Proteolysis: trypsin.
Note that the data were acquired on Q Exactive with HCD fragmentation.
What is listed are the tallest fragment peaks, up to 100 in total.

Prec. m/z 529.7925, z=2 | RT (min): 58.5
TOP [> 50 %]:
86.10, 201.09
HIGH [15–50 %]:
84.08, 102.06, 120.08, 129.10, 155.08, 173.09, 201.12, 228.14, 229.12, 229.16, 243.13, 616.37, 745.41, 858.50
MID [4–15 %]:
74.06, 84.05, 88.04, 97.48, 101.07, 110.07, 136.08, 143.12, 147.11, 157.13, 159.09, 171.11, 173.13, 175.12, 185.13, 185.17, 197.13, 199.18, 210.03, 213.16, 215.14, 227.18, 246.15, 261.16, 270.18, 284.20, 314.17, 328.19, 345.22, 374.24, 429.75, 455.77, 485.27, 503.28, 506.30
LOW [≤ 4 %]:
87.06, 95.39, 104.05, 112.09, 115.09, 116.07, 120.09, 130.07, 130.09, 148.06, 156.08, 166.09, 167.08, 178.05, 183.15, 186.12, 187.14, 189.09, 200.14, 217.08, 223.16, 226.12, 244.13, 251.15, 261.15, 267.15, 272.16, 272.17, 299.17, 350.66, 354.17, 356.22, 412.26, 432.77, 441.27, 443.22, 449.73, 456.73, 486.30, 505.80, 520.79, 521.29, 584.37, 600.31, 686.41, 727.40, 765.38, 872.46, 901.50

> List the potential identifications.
{"AELELEINK": "99%"}

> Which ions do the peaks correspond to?
84.05 immonium E-H2O, 84.08 immonium K-NH3, 86.10 immonium L/I, 87.06 immonium N, 102.06 immonium E, 129.10 y1-H2O, 130.09 y1-NH3, 147.11 y1, 173.09 a2, 200.14 int. IN-CO, 201.09 b2, 215.14 int. EL-CO, 228.14 int. IN, 243.13 int. EL, 244.13 y2-NH3, 261.16 y2, 314.17 b3, 356.22 int. LEL, 374.24 y3, 429.75 y7(2+), 443.22 b4, 485.27 int. ELEL, 503.28 y4, 520.79 precursor-H2O(2+), 521.29 precursor-H2O(2+) isotope, 616.37 y5, 727.40 y6-H2O, 745.41 y6, 858.50 y7

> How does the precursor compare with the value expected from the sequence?
Against the calculated m/z of 529.7900, the error is +4.6 ppm.